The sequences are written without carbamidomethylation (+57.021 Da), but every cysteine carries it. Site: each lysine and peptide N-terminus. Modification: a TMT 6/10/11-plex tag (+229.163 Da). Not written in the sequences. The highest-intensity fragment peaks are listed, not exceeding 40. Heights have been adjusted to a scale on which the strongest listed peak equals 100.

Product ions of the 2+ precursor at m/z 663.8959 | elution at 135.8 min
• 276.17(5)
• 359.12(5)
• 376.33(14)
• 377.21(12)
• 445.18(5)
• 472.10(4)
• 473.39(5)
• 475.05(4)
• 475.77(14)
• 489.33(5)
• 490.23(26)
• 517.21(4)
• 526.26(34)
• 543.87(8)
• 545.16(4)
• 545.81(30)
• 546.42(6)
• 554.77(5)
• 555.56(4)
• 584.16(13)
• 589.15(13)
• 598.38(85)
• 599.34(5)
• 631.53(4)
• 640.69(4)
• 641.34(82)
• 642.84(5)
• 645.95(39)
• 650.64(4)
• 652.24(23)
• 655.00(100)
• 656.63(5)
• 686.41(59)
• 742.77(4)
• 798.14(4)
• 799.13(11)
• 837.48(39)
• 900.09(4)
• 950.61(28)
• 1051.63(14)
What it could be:
1) AGSPVPVLTGSL [high, 99%]
Modifications: only the fixed ones; Formula: C57[13C]4H104N13[15N]O18; Monoisotopic mass: 1325.7758 Da; Error: +1.1 ppm; Explained intensity: 53%; Measured neutral mass: 1325.777 Da; Peptide ends: one end was not made by the enzyme; Order not fixed by the main ion series: A1-S3, P4-V5, G10-L12
Annotation: 276.17 y3; 359.12 y4-H2O; 377.21 y4; 445.18 b3; 490.23 y5; 589.15 y6; 641.34 b5; 655.00 parent-H2O++; 686.41 y7; 837.48 b7; 950.61 b8; 1051.63 b9

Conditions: Species of origin: Paratrimastix pyriformis. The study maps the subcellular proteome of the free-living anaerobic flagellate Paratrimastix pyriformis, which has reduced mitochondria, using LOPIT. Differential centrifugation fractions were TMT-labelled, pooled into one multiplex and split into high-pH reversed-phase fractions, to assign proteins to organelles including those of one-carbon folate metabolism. Conditions of this sample: material: cells; tmt channels: differential centrifugation subcellular fractions (LOPIT). The protein sample was treated with trypsin for digestion. The measurements used Orbitrap Fusion as the mass spectrometer and CID for fragmentation. Fragment tolerance: 0.5 m/z.